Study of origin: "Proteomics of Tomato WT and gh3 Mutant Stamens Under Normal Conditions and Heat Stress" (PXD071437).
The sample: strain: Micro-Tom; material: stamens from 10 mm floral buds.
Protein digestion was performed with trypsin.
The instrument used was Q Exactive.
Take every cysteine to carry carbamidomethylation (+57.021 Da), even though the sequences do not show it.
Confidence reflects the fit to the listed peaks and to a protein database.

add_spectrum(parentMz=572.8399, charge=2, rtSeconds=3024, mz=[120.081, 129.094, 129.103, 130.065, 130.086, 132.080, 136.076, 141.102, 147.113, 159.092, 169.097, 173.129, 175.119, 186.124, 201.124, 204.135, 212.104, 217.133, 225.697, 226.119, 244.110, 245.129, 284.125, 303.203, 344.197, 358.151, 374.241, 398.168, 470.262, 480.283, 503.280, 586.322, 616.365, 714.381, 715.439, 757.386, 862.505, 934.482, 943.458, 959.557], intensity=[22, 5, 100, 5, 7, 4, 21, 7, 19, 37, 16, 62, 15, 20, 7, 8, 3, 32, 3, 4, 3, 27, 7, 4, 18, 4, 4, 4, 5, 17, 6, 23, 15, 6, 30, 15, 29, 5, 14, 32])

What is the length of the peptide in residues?
10 residues.

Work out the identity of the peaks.
- imm(F), 120.081
- y1-H2O, 129.103
- y1-NH3, 130.086
- y1, 147.113
- b2-NH3, 169.097
- b2, 186.124
- int(PFV), 344.197
- y3, 374.241
- int(VLEQ), 470.262
- y8++, 480.283
- y4, 503.280
- int(PFVLE), 586.322
- y5, 616.365
- int(PFVLEQ), 714.381
- y6, 715.439
- y7, 862.505
- y8, 959.557

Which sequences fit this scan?
* GKPFVLEQVK (near certain, 99%)

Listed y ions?
y1, y3, y4, y5, y6, y7 and y8.

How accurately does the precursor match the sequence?
By calculation the m/z is 572.8399, which means an error of 0.0 ppm.

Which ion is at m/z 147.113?
That peak, m/z 147.113, is y1: the last residue (K), charge 1+.

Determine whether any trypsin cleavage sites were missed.
It has none.